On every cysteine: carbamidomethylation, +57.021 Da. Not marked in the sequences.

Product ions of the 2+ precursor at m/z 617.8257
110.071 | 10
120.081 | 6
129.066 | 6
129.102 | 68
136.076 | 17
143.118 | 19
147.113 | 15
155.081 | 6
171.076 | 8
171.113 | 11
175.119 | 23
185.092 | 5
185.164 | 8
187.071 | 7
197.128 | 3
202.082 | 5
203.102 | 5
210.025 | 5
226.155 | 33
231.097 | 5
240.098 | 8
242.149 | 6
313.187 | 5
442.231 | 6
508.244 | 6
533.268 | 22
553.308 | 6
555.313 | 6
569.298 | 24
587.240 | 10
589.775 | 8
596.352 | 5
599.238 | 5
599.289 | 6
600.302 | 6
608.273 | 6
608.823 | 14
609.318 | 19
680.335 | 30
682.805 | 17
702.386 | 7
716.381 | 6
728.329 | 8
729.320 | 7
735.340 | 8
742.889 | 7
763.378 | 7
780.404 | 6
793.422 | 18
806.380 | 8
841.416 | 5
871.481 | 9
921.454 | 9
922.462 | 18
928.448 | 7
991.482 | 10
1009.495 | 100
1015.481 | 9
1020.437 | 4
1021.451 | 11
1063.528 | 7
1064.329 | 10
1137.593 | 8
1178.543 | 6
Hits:
1. PKSELFGETAR: high
Elemental formula: C54H87N15O18 | Calculated mass: 1233.6354 Da | Intensity explained: 45% | Cleavages seen: 7 of 10 | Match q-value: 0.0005 | Protein match: Agrin (AGRN, O00468) | Residues: 1157-1167 | Specificity: one end was not made by the enzyme | Order not shown by the fragments: G7-A10
Peaks accounted for:
1009.495	y9
226.155	b2
680.335	y6
569.298	y10^2
175.119	y1
533.268	y5
922.462	y8
793.422	y7
608.823	precursor-H2O^2
991.482	y9-H2O
1137.593	y10
702.386	b6
187.071	int(GE)
555.313	b5
442.231	b4
120.081	Imm-F
313.187	b3
203.102	int(ET-CO)
231.097	int(ET)

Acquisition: In terms of species, the sample is from Homo sapiens. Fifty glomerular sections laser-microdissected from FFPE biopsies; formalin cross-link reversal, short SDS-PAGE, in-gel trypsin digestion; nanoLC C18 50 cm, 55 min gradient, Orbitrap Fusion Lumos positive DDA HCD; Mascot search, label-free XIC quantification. Sample conditions: material: laser-microdissected glomeruli from FFPE kidney allograft biopsy. The protein sample was treated with trypsin for digestion. The mass spectrometer used for acquisition was Orbitrap Fusion Lumos.